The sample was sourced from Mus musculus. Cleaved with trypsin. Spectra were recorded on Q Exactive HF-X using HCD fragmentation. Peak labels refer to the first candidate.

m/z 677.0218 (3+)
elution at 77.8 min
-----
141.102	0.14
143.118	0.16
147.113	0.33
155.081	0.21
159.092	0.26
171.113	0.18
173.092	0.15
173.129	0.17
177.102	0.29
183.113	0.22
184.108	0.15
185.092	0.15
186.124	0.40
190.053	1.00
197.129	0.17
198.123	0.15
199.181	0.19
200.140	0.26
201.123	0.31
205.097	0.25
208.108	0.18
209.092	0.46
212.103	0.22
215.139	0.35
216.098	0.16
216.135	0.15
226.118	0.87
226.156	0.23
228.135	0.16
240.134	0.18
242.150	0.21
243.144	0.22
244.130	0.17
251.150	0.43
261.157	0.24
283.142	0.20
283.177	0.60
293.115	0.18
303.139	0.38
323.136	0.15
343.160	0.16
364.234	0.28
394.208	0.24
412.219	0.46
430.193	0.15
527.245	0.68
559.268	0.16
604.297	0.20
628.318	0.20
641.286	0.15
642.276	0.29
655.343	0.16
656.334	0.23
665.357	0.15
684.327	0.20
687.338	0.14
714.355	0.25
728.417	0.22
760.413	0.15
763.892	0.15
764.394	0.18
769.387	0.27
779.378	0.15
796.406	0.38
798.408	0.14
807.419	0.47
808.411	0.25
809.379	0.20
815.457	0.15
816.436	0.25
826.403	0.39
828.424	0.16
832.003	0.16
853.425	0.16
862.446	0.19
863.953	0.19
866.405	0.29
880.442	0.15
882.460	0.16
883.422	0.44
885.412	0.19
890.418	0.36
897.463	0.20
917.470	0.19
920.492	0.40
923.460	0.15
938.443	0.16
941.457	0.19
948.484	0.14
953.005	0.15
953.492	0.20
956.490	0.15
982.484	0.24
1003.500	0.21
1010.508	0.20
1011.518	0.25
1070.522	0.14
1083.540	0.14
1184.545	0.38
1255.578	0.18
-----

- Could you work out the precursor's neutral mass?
  Applying (m/z − 1.00728) × 3 yields 2028.044 Da.

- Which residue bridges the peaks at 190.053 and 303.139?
  Observed difference: 113.086. Matching residue: leucine or isoleucine (L/I). Residue mass: 113.084.

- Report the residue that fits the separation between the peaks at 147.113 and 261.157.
  A residue mass of 114.043, that of asparagine (N), matches the observed gap of 114.044.

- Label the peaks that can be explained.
  - 147.113: y1 +K
- 261.157: y2 +N
- 628.318: y5 +FGY
- 1083.540: y10
- 714.355: y13 2+ +TSR
- 763.892: y14 2+ +V
- 807.419: y15 2+ +S
- 863.953: y16 2+ +L
- 920.492: y17 2+ +L
- 190.053: b1 +[Acetyl]-M[Oxidation]
- 303.139: b2 +L
- 243.144: y2-H2O
- 244.130: y2-NH3
- 655.343: y12-NH3 2+
- 798.408: y15-H2O 2+
- 764.394: y14 2+ M+1

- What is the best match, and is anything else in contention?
  * [Acetyl]-M[Oxidation]LLSVTSRPGISTFGYNK 0.99

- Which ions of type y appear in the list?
  y1, y2, y5, y10, y13, y14, y15, y16 and y17.

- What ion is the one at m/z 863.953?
  The peak at m/z 863.953 is y16 2+: the last 16 residues (LSVTSRPGISTFGYNK), charge 2+.